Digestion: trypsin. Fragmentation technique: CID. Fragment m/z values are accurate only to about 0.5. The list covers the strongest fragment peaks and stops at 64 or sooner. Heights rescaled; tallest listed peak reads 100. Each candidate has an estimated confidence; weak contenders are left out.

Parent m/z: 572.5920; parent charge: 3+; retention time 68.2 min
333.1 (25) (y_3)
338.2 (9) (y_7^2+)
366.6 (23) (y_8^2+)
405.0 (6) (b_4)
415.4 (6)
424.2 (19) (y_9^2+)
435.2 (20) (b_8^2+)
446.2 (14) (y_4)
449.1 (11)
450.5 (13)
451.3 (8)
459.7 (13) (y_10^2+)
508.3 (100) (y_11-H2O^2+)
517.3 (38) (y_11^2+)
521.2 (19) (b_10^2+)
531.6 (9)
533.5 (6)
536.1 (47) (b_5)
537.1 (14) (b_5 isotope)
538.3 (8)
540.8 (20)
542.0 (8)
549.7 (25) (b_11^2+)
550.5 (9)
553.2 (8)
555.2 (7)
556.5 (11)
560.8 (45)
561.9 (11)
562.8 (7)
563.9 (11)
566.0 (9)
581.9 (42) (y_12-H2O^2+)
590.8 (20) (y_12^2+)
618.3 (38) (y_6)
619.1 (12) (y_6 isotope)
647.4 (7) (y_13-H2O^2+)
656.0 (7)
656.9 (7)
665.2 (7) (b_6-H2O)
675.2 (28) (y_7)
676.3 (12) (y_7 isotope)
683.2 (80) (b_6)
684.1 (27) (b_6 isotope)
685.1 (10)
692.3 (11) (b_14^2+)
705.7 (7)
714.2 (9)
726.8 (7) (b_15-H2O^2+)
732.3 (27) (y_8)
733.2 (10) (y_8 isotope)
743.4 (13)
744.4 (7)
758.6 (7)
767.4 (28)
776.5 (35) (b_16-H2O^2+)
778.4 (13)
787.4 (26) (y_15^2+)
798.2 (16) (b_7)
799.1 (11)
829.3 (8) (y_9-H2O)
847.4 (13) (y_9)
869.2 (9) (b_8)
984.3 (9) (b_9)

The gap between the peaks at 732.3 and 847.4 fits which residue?
Gap of 115.1 observed, consistent with residue mass 115.0 for aspartate (D).

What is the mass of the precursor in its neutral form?
Applying (m/z − 1.00728) × 3 yields 1714.754 Da.

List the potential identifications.
AAFDMFDADGGGDISVK
Conf.: very high, 99%
Alternatives: none

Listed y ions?
y3, y4, y6, y7, y8, y9, y10, y11, y12 and y15.

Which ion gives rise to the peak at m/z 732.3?
That's y_8 at m/z 732.3, in other words the last 8 residues (GGGDISVK), charge 1+.

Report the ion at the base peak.
m/z 508.3 is identified as y_11-H2O^2+, representing the last 11 residues (DADGGGDISVK), charge 2+ after loss of water.